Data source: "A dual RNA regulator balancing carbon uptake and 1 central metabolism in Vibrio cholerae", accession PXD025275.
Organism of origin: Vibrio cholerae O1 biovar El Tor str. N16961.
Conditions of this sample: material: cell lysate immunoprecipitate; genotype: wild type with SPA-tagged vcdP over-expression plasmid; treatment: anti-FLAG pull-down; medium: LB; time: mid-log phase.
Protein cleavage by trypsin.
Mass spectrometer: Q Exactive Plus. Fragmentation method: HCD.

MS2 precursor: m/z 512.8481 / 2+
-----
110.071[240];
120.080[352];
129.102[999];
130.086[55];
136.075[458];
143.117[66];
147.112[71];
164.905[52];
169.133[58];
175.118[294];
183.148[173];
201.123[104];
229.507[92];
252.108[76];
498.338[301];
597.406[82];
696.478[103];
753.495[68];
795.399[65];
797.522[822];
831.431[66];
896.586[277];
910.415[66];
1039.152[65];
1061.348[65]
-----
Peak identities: 175.118 = y1 +R, 498.338 = y4 +PIL, 597.406 = y5 +V, 696.478 = y6 +V, 797.522 = y7 +T, 896.586 = y8 +V
Best candidate: KVTVVPILR (0.99)
Modifications: none
Chemical formula: C48H89N13O11
Calculated mass: 1023.6805 Da
Bonds covered: 6 of 8
Protein's organism: Vibrio cholerae
Neutral mass: 1023.682 Da
Residues whose order the peaks leave open: P6-L8